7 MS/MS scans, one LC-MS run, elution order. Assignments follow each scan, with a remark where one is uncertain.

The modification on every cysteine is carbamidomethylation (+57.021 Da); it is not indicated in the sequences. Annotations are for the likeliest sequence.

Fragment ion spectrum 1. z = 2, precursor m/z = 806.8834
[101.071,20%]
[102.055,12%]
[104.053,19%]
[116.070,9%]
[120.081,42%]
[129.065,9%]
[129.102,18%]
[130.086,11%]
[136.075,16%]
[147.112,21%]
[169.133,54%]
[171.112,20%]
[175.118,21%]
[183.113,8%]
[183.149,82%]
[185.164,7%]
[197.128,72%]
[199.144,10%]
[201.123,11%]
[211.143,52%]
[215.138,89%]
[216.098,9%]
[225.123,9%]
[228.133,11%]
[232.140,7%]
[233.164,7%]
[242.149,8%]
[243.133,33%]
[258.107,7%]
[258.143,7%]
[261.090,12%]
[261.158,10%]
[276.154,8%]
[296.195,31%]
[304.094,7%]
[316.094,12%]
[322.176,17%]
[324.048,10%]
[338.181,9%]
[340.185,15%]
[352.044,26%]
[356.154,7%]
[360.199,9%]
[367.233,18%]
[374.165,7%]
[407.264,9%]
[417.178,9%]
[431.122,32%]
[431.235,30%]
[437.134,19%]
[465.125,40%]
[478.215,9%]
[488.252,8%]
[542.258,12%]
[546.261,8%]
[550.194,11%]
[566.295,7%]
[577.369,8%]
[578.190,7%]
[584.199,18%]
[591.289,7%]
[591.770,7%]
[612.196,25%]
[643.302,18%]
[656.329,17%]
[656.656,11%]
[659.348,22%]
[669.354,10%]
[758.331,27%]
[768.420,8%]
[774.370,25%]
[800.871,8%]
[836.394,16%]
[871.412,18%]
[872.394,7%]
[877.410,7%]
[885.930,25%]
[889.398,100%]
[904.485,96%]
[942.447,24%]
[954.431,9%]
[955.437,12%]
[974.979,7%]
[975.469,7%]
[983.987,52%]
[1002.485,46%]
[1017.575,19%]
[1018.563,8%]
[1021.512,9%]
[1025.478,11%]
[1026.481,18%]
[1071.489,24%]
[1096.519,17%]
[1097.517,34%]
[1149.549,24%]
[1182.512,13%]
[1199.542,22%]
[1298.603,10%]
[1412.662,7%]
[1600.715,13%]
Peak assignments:
147.112,y1 +K
478.215,y4 +TDD
591.289,y5 +L
954.431,y8 +SEF
1025.478,y9 +A
1096.519,y10 +A
171.112,b2 +IG
417.178,b4 +MD
129.102,y1-H2O
130.086,y1-NH3
102.055,imm(E)
104.053,imm(M)
120.081,imm(F)
955.437,y8 M+1
1026.481,y9 M+1
1097.517,y10 M+1
What it could be:
- IGMDVAASEFLTDDK selected as M+1 (good, 90%)
Bonds covered: 8 of 14

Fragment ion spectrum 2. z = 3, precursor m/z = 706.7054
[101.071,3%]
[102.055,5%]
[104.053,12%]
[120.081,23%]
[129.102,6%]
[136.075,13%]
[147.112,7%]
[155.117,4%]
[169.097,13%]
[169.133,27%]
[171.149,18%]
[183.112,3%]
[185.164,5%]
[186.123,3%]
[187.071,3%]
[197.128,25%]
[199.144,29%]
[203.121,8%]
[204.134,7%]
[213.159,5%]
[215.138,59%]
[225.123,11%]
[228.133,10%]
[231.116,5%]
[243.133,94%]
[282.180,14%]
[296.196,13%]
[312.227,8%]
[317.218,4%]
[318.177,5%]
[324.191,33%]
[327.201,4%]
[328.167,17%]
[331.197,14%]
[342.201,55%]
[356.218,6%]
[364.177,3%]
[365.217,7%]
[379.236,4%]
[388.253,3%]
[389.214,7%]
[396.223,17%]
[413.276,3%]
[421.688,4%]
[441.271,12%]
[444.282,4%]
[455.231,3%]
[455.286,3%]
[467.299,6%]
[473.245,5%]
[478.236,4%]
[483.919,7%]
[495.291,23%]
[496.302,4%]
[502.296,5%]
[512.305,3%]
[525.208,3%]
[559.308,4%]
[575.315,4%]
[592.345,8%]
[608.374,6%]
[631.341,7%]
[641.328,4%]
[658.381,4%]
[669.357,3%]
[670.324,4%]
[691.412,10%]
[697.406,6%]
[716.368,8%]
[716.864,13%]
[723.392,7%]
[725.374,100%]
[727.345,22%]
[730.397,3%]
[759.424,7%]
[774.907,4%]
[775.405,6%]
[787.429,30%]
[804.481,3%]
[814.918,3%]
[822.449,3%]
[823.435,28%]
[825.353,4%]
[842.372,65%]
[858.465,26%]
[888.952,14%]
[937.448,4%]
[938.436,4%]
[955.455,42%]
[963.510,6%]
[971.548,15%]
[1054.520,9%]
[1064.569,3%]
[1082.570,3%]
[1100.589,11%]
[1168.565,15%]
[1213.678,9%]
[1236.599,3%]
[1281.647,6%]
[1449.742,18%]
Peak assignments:
147.112,y1 +K
318.177,y3 +GN
389.214,y4 +A
670.324,y7 +GSH
727.345,y8 +G
364.177,y8++
842.372,y9 +N(deam)
421.688,y9++
955.455,y10 +I
478.236,y10++
1054.520,y11 +V
1168.565,y12 +N
1281.647,y13 +L
641.328,y13++
1449.742,y15 +PA
725.374,y15++
774.907,y16++ +V
823.435,y17++ +P
888.952,y18++ +M
243.133,b2 +EL
342.201,b3 +V
473.245,b4 +M
669.357,b6 +PV
1064.569,b10
129.102,y1-H2O
825.353,y9-NH3
937.448,y10-H2O
938.436,y10-NH3
716.368,y15-H2O++
716.864,y15-NH3++
814.918,y17-NH3++
225.123,b2-H2O
324.191,b3-H2O
455.231,b4-H2O
102.055,a1
215.138,a2
169.097,PA internal
169.133,PV-CO internal
185.164,LV-CO internal
197.128,PV internal
203.121,VM-CO internal
213.159,LV internal
228.133,LN internal
231.116,VM internal
282.180,PAL internal
327.201,LNV internal
328.167,VMP internal
365.217,PVPA internal
396.223,PALN internal
495.291,PALNV internal
592.345,PVPALN internal
608.374,PALNVI internal
104.053,imm(M)
775.405,y16++ M+1
What it could be:
- ELVMPVPALNVIN(deam)GGSHAGNK (firm, 98%)
Bonds covered: 15 of 20
Protein match: phosphopyruvate hydratase (AXG93_2839s1230, A0A176VEL9)
Position in protein: 189-209
Organism: Marchantia polymorpha

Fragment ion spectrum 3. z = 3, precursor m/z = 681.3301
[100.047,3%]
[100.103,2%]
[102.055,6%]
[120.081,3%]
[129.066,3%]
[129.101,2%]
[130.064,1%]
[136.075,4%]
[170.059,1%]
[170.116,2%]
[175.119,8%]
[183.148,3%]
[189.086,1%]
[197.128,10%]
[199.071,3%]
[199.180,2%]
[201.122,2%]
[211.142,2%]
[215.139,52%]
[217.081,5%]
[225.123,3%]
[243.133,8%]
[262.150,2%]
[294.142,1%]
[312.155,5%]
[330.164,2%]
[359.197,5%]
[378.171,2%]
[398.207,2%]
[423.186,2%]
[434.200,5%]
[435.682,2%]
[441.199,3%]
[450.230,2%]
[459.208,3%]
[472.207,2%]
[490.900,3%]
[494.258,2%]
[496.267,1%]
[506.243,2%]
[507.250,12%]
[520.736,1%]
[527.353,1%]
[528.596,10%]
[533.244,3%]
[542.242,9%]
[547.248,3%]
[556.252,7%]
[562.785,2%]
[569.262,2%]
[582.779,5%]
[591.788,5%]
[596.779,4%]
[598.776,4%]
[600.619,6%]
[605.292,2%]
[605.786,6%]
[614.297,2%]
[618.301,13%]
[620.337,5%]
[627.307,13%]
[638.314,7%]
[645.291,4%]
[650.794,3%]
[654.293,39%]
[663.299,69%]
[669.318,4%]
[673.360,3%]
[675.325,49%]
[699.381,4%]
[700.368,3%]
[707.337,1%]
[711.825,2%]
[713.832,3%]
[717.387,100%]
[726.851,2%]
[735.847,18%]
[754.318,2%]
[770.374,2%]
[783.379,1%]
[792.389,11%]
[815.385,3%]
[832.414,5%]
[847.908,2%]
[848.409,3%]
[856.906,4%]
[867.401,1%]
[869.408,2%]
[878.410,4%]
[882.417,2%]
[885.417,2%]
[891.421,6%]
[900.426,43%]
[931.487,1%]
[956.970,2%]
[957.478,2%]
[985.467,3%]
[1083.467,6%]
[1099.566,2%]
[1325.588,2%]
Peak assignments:
175.119,y1 +R
262.150,y2 +S
450.230,y4 +ST
507.250,y5 +G
620.337,y6 +L
717.387,y7 +P
359.197,y7++
435.682,y8++ +D(ca)
520.736,y10++ +AV
569.262,y11++ +P
650.794,y12++ +Y
707.337,y13++ +I
735.847,y14++ +G
792.389,y15++ +I
856.906,y16++ +E
900.426,y17++ +S
600.619,y17+++
956.970,y18++ +I
638.314,y18+++
243.133,b2 +EI
330.164,b3 +S
459.208,b4 +E
1325.588,b12
699.381,y7-H2O
783.379,y15-H2O++
847.908,y16-H2O++
891.421,y17-H2O++
225.123,b2-H2O
312.155,b3-H2O
441.199,b4-H2O
102.055,a1
215.139,a2
675.325,prec-H2O+++
183.148,PL-CO internal
189.086,ST internal
199.071,SE-H2O internal
201.122,IS internal
211.142,PL internal
217.081,SE internal
136.075,imm(Y)
848.409,y16-H2O++ M+1
957.478,y18++ M+1
What it could be:
- EISEIGIYPAVDPLGSTSR and a calcium ion in place of two protons (+37.947 Da), position not fixed by the fragments (good, 90%)
Protein match: ATP synthase subunit beta (AXG93_1502s1050, A0A176WFE7)
Position in protein: 419-437
Organism: Marchantia polymorpha

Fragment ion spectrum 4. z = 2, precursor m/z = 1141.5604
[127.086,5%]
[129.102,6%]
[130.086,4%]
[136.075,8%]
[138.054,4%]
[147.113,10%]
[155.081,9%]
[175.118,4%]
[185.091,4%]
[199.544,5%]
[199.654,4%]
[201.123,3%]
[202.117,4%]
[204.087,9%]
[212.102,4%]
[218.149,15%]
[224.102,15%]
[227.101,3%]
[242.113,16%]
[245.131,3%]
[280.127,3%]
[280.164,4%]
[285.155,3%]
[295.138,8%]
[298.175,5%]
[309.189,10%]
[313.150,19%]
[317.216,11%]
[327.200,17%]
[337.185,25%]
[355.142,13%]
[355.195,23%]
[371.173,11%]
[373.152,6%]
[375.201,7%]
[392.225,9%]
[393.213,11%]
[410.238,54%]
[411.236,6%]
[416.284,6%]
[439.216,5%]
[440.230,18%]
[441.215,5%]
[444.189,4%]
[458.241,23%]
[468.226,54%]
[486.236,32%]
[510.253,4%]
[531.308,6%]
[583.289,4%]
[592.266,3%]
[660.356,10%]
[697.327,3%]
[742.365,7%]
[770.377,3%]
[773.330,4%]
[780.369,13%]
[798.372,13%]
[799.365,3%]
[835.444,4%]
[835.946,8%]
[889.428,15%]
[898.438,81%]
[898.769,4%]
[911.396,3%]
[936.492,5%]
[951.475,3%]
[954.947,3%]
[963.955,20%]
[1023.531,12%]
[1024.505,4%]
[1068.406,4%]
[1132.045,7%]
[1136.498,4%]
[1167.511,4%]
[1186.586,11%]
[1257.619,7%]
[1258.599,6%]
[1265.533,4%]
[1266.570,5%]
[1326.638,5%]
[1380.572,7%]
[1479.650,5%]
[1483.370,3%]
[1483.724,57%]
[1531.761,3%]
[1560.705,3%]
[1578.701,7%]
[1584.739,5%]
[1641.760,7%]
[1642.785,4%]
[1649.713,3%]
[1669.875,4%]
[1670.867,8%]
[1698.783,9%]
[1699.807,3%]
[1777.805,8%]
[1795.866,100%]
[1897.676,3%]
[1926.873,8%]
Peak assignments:
147.113,y1 +K
218.149,y2 +A
317.216,y3 +V
416.284,y4 +V
531.308,y5 +D
660.356,y6 +E
936.492,y8 +YI
1023.531,y9 +S
1186.586,y10 +Y
1257.619,y11 +A
1483.724,y13 +PE
742.365,y13++
1795.866,y17
898.438,y17++
963.955,y18++ +M
155.081,b2 +GP
242.113,b3 +S
355.195,b4 +L
486.236,b5 +M
583.289,b6 +P
697.327,b8 +GG
798.372,b9 +T
129.102,y1-H2O
130.086,y1-NH3
201.123,y2-NH3
889.428,y17-H2O++
954.947,y18-H2O++
224.102,b3-H2O
337.185,b4-H2O
468.226,b5-H2O
780.369,b9-H2O
127.086,a2
327.200,a4
458.241,a5
770.377,a9
1132.045,prec-H2O++
185.091,PS internal
212.102,PGG internal
227.101,PE internal
245.131,LM internal
280.164,PSL-H2O internal
298.175,PSL internal
313.150,PGGT internal
136.075,imm(Y)
What it could be:
- GPSLMPGGTPEAYSYIEDVVAK selected as M+1 (firm, 99%)
Bonds covered: 17 of 21
Protein match: 6-phosphogluconate dehydrogenase, decarboxylating (Mp_6g16320, A0AAF6BSN3)
Position in protein: 143-164
Organism: Marchantia polymorpha

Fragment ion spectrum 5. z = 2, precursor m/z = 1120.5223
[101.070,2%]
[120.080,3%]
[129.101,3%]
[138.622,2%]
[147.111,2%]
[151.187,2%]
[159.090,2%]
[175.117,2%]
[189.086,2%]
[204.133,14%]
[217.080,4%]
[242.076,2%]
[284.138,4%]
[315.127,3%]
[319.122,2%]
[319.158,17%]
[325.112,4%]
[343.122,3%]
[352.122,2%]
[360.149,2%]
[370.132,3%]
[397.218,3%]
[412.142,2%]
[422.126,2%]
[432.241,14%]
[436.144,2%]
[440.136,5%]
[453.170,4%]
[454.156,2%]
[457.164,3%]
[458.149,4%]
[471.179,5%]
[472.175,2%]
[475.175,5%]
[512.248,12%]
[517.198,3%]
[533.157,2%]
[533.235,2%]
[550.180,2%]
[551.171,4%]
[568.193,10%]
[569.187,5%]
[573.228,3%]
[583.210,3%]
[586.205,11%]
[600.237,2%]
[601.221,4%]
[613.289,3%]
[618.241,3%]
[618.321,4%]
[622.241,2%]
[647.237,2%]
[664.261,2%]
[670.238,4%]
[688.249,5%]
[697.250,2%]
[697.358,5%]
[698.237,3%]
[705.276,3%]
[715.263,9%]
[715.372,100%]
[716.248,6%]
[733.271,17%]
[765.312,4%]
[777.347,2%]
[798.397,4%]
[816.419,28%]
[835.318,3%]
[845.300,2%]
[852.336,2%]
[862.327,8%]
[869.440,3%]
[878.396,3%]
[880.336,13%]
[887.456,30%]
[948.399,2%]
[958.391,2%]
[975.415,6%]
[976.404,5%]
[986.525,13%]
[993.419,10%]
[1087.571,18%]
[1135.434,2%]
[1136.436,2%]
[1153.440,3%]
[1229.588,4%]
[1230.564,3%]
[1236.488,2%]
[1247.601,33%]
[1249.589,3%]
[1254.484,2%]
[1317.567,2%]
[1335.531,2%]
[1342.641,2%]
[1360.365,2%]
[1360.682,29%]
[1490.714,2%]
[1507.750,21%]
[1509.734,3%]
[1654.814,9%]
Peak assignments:
147.111,y1 +K
204.133,y2 +G
319.158,y3 +D
432.241,y4 +L
618.321,y5 +W
715.372,y6 +P
816.419,y7 +T
887.456,y8 +A
986.525,y9 +V
1087.571,y10 +T
1247.601,y11 +C
1360.682,y12 +L
1507.750,y13 +F
1654.814,y14 +F
217.080,b2 +DT
475.175,b5 +NGS
586.205,b6 +Q(-nh3)
733.271,b7 +F
880.336,b8 +F
993.419,b9 +L
129.101,y1-H2O
697.358,y6-H2O
869.440,y8-H2O
1229.588,y11-H2O
1230.564,y11-NH3
1490.714,y13-NH3
370.132,b4-H2O
457.164,b5-H2O
458.149,b5-NH3
568.193,b6-H2O
715.263,b7-H2O
716.248,b7-NH3
862.327,b8-H2O
975.415,b9-H2O
976.404,b9-NH3
1135.434,b10-H2O
1136.436,b10-NH3
1236.488,b11-H2O
189.086,a2
705.276,a7
284.138,PW internal
360.149,TNGS internal
397.218,PWL internal
512.248,PWLD internal
120.080,imm(F)
159.090,imm(W)
What it could be:
- DTNGSQ(-nh3)FFLCTVATPWLDGK (fair, 70%)
- something else (speculative, 30%)

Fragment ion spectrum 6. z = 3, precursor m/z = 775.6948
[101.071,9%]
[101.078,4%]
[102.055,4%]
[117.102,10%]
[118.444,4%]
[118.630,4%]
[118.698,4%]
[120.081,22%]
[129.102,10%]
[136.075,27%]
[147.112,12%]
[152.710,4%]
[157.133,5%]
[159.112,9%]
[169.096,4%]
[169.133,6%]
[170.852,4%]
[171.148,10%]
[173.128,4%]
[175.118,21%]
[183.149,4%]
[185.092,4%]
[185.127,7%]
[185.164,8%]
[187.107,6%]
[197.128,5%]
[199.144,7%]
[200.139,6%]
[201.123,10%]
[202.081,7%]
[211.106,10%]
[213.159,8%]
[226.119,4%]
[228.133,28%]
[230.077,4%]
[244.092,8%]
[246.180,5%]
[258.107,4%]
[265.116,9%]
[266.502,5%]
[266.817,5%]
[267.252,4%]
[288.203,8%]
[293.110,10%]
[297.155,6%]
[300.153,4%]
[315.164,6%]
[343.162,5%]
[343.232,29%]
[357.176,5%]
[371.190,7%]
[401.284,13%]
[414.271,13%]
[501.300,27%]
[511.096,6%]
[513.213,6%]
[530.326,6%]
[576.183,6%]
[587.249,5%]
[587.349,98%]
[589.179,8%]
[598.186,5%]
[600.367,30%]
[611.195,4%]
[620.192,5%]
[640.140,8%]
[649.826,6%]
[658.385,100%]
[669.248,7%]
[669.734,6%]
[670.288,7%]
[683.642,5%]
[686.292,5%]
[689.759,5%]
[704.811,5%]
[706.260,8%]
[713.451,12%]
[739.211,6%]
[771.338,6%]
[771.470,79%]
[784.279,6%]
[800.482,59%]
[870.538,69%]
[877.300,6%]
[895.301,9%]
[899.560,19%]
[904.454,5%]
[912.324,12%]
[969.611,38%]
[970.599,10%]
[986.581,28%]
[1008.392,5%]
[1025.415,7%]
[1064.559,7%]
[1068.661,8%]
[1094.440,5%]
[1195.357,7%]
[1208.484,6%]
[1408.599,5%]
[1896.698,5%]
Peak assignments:
175.118,y1 +R
288.203,y2 +L
401.284,y3 +L
530.326,y4 +E
587.349,y5 +G
658.385,y6 +A
771.470,y7 +L
870.538,y8 +V
969.611,y9 +V
1068.661,y10 +V
228.133,b2 +VQ
343.162,b3 +D
511.096,b4 +D(fe)
640.140,b5 +E
739.211,b6 +V
211.106,b2-NH3
200.139,a2
315.164,a3
157.133,LA-CO internal
159.112,SV-CO internal
169.096,SV-H2O internal
171.148,VV-CO internal
185.127,LA internal
185.164,VL-CO internal
187.107,SV internal
199.144,VV internal
213.159,VL internal
230.077,GDG internal
244.092,QD internal
258.107,AGE internal
300.153,GEL internal
371.190,LAGE internal
101.071,imm(Q)
102.055,imm(E)
What it could be:
- VQDDEVGDGTTSVVVLAGELLR + an iron(III) ion in place of three protons (+52.911 Da) (site open) (good, 90%)

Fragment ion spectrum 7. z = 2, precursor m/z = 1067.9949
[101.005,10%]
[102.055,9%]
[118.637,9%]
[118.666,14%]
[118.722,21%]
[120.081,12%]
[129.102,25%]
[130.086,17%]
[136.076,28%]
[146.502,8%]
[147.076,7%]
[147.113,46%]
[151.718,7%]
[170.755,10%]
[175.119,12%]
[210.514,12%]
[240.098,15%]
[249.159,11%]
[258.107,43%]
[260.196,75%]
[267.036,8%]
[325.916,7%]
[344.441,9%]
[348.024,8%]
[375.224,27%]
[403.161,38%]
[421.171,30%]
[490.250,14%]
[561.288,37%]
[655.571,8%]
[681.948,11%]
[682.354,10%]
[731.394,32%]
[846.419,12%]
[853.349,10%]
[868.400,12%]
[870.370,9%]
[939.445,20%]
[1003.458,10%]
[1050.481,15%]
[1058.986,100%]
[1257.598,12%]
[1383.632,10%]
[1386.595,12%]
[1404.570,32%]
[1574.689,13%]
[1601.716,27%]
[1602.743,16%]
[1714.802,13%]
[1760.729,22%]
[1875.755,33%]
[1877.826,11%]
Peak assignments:
147.113,y1 +K
260.196,y2 +L
375.224,y3 +D
490.250,y4 +D
561.288,y5 +A
731.394,y7 +AV
868.400,y8 +D(na)
1257.598,y11 +EFI
1601.716,y14 +NTE
1714.802,y15 +L
939.445,y16++ +Y
1003.458,y17++ +Q
258.107,b2 +EQ
421.171,b3 +Y
1404.570,b11
1574.689,b13 +AV
1760.729,b15 +AD
1875.755,b16 +D
129.102,y1-H2O
130.086,y1-NH3
240.098,b2-H2O
403.161,b3-H2O
1386.595,b11-H2O
102.055,a1
1058.986,prec-H2O++
120.081,imm(F)
136.076,imm(Y)
What it could be:
- EQYLNTEEFIDAVADDLK and a sodium ion in place of a proton (+21.982 Da), position not fixed by the fragments (good, 90%)
Protein match: isocitrate dehydrogenase (NADP(+)) (Mp_4g09210, A0AAF6B807)
Position in protein: 497-514
Organism: Marchantia polymorpha

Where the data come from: Biological source: Marchantia polymorpha. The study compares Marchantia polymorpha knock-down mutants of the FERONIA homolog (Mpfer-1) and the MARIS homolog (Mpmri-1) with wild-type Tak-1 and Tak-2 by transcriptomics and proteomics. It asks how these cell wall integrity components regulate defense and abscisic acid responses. Cleavage enzyme: trypsin. Note that the data were acquired on Q Exactive Plus with HCD fragmentation.